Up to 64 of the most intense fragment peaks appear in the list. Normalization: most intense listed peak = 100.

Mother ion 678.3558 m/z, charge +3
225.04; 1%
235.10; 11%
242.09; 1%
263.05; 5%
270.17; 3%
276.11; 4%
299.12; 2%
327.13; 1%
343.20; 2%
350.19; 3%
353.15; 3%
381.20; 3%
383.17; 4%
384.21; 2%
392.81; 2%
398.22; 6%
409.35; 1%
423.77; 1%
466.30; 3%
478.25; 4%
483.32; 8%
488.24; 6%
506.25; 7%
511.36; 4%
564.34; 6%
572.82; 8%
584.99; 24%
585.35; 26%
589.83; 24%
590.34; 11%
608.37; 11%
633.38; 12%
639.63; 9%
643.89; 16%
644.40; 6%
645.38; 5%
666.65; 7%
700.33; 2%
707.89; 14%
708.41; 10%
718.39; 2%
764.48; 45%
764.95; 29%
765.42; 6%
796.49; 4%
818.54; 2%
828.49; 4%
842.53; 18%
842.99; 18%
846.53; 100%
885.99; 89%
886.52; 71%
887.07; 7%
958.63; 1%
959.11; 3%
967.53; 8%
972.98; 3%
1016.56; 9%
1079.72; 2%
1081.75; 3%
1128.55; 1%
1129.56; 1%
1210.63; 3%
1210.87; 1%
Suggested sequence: VYSGVLQAGSTVSNPGRGQR (0.90)
Elemental formula: C85H141N29O29
Share of listed intensity explained: 39%
Protein match: Elongation factor G (fusA, A0A1E7YXP9)
Protein's organism: Acidithiobacillus caldus
Marked peaks: 608.37 y12²⁺; 643.89 y13²⁺; 707.89 y14²⁺; 764.48 y15²⁺; 842.53 y17²⁺; 885.99 y18²⁺; 967.53 y19²⁺; 263.05 b2; 350.19 b3; 506.25 b5; 818.54 b8; 343.20 y3-NH3; 488.24 b5-H2O; 572.82 b12-H2O²⁺; 828.49 b17-H2O²⁺; 235.10 a2; 585.35 y18-H2O³⁺ or y18-NH3³⁺

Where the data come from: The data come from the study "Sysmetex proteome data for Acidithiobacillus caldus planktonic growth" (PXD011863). Organism of origin: Acidithiobacillus caldus. Part of a biomining project studying planktonic and mineral-attached (biofilm) cells of acidophilic bacteria during chalcopyrite bioleaching, alone or in combinations and inoculation orders. This dataset holds proteomes of planktonic Acidithiobacillus caldus cells. Sample conditions: material: planktonic cells. Digestion enzyme: trypsin. These spectra were measured on LTQ Orbitrap Elite. Fragments were measured at unit resolution, so match them within 0.5 m/z.